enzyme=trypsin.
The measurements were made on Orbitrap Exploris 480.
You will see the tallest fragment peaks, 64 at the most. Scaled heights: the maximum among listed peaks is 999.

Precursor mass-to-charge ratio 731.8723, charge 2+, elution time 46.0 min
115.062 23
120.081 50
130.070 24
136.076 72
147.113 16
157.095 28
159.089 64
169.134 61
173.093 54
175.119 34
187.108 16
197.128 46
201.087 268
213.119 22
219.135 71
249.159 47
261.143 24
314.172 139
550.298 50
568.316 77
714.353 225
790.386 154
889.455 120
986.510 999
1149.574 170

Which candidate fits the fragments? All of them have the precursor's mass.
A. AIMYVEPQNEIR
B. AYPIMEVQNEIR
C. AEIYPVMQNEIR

Option C: AEIYPVMQNEIR.

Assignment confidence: 99%
Matched peaks: 136.076 = imm. Y, 169.134 = int PV-CO, 173.093 = a2, 175.119 = y1, 197.128 = int PV, 201.087 = b2, 314.172 = b3, 790.386 = y6, 889.455 = y7, 986.510 = y8, 1149.574 = y9